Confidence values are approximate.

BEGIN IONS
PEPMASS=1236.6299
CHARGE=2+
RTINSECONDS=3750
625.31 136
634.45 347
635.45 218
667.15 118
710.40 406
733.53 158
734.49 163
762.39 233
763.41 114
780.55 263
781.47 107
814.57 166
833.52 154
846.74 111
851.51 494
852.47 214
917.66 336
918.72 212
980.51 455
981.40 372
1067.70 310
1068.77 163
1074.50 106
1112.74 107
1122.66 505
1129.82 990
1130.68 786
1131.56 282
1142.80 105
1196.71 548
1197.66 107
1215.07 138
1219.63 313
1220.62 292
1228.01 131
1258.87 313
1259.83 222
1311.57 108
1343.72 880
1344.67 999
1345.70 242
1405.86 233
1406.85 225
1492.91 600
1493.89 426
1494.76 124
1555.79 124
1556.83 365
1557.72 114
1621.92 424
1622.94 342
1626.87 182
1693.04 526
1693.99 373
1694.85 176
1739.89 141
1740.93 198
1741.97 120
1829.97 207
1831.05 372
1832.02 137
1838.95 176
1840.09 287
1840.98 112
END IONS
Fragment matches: y6 634.45 | y7 +V 733.53 | y8 +I 846.74 | y9 +A 917.66 | y11 +PD 1129.82 | y12 +E 1258.87 | y13 +F 1405.86 | y14 +S 1492.91 | y15 +E 1621.92 | y16 +A 1693.04 | y17 +H 1829.97 | b7 780.55 | b8 +A 851.51 | b9 +E 980.51 | b10 +S 1067.70 | b12 +FE 1343.72 | b14 +PD 1555.79 | b15 +A 1626.87 | b16 +I 1739.89 | b17 +V 1838.95 | y11-NH3 1112.74 | b7-H2O 762.39 | b8-H2O 833.52 | precursor-H2O²⁺ 1228.01 | b7-H2O iso1 763.41 | b7 iso1 781.47 | b8 iso1 852.47 | y9 iso1 918.72 | b10 iso1 1068.77 | y11 iso1 1130.68 | y12 iso1 1259.83 | y13 iso1 1406.85 | y14 iso1 1493.89 | y15 iso1 1622.94 | y16 iso1 1693.99
Rank 1: TGELLEHAESFEPDAIVSTTVVK, high, 99%
PTMs: none
Calculated monoisotopic mass: 2471.2431 Da
Mass error: +0.8 ppm
Explained intensity: 60%
Backbone bonds with an ion: 11 of 22
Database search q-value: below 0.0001

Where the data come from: Species: Cutibacterium granulosum DSM 20700. Proteolysis was carried out with trypsin. Instrument and fragmentation method: Orbitrap Fusion Lumos, CID. Fragment tolerance: 0.5 m/z.